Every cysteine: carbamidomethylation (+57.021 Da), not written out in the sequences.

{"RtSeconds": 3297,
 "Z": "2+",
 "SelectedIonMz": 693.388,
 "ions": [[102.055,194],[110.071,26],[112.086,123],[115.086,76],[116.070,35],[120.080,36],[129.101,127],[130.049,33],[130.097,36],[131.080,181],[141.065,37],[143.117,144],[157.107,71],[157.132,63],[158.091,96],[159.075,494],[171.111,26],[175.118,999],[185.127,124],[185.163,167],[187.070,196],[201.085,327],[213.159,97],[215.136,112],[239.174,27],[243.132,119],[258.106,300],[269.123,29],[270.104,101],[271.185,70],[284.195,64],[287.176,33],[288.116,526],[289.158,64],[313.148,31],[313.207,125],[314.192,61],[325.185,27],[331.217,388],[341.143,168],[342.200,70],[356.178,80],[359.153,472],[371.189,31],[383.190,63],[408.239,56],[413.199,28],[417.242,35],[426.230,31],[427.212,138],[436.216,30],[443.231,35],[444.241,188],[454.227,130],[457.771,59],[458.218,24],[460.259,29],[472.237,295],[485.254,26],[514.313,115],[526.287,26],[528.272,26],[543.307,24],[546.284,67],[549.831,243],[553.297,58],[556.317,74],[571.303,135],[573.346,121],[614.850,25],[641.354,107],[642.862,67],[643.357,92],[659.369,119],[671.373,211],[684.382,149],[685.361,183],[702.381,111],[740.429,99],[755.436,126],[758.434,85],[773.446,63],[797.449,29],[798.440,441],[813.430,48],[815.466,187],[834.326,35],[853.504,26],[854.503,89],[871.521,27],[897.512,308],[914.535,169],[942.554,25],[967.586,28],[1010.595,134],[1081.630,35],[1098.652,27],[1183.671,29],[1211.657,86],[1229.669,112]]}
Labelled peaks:
- 175.118: y1
- 331.217: y2
- 460.259: y3
- 573.346: y4
- 702.381: y5
- 815.466: y6
- 408.239: y6^2
- 914.535: y7
- 457.771: y7^2
- 514.313: y8^2
- 1098.652: y9
- 549.831: y9^2
- 642.862: y11^2
- 159.075: b2
- 288.116: b3
- 359.153: b4
- 472.237: b5
- 571.303: b6
- 684.382: b7
- 813.430: b8
- 1211.657: b11
- 157.107: y1-18
- 158.091: y1-17
- 313.207: y2-18
- 314.192: y2-17
- 443.231: y3-17
- 556.317: y4-17
- 685.361: y5-17
- 797.449: y6-18
- 798.440: y6-17
- 897.512: y7-17
- 1010.595: y8-17
- 1081.630: y9-17
- 141.065: b2-18
- 270.104: b3-18
- 341.143: b4-18
- 454.227: b5-18
- 553.297: b6-18
- 131.080: a2
- 444.241: a5
- 543.307: a6
- 157.132: int(AL-28)
- 185.127: int(AL)
- 185.163: int(LV-28)
- 187.070: int(GE)
- 201.085: int(EA)
- 213.159: int(LV)
- 215.136: int(IE-28)
- 243.132: int(IE)
- 258.106: int(GEA)
- 284.195: int(ALV)
- 342.200: int(VIE)
- 371.189: int(GEAL)
- 485.254: int(IELE)
- 528.272: int(ELER)
- 102.055: E immonium
- 112.086: R-17 immonium
Assignment: TGEALVIELERR
Certainty: high, 99%
Modified residues: none
Calculated mass: 1384.7674 Da
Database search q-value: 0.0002
Source protein: Small ribosomal subunit protein uS4 (rpsD, Q9KXP5)
Location: 82-93
Protein's organism: Streptomyces coelicolor
Measured neutral mass: 1384.761 Da
Order not shown by the fragments: none

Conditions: The material is from Streptomyces coelicolor A3(2). Conditions of this sample: strain: A3(2); material: 70S ribosome fraction; genotype: wild type; treatment: untreated. Enzyme: trypsin. Instrument and fragmentation method: Q Exactive, HCD.